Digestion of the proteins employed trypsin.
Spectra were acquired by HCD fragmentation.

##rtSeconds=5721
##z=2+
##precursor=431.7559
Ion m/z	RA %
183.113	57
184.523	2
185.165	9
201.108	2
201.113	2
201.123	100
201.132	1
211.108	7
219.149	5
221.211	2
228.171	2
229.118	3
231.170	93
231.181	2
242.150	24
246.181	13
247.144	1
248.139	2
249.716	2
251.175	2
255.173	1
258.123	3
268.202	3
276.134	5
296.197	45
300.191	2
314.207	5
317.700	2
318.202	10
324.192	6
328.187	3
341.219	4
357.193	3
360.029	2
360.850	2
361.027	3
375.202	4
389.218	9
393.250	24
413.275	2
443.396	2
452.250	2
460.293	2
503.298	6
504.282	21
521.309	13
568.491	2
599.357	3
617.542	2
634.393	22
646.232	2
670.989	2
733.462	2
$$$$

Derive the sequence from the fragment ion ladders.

The precursor is at m/z 431.7559, its charge is 2+, and its neutral mass is 861.497 Da.

Series: y; read from: C-terminus; start: water plus a proton (19.018):
y2 246.181: +227.163 = possibly K + V (order not shown)
y3 393.250: +147.069 = F
y4 521.309: +128.059 = Q
y5 634.393: +113.084 = L/I
y6 733.462: +99.069 = V
Delta (MH+ - last y): 129.04 = E

Combined: EVLQF[gap 227.163]. These steps give only the mass of each gap. I and L are not distinguished.

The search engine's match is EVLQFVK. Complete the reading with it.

- VK: calculated 227.163, observed 227.163
The whole peptide comes to 861.496 Da, against 861.497 measured.

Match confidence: very strong
Marked peaks: a2 201.123, b2-18 211.108, int FV-28 219.149, y2-18 228.171, b2 229.118, int LQ 242.150, y2 246.181, int FV 247.144, int QF-28 248.139, int QF 276.134, a3 314.207, y5(2+) 317.700, b3-18 324.192, int VLQ 341.219, int QFV 375.202, int LQF 389.218, y3 393.250, b4-18 452.250, y4-18 503.298, y4-17 504.282, y4 521.309, y5 634.393, y6 733.462